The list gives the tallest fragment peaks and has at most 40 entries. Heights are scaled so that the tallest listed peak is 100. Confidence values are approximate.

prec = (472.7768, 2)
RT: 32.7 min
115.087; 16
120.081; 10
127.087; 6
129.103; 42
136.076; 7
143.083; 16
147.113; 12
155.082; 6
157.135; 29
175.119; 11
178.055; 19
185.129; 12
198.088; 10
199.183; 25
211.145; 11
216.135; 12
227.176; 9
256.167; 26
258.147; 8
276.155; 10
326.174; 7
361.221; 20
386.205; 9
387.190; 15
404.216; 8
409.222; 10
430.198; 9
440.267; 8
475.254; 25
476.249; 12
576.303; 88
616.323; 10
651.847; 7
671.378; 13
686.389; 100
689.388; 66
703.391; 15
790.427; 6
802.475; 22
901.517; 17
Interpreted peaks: 115.087 a2 | 129.103 y1-H2O | 143.083 b2 | 147.113 y1 | 157.135 int(AL-CO) | 185.129 int(AL) | 199.183 int(LL-CO) | 227.176 int(LL) | 256.167 b3 | 258.147 y2-H2O | 276.155 y2 | 386.205 y3-H2O | 387.190 y3-NH3 | 404.216 y3 | 430.198 int(TAQE) | 475.254 y4 | 576.303 y5 | 671.378 y6-H2O | 689.388 y6 | 802.475 y7
Assignment: AALLTAQEK
Est. probability: 0.99
Next best: -
Modifications: none
Chemical formula: C41H73N11O14
Calculated mass: 943.5338 Da
Precursor error: +5.5 ppm
Share of listed intensity explained: 60%
Cleavages seen: 7 of 8
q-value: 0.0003
Observed mass: 943.539 Da
Order taken from the database: none

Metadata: Enzymatic digestion was performed using trypsin. The spectra come from Orbitrap Fusion Lumos, and fragmentation was by HCD.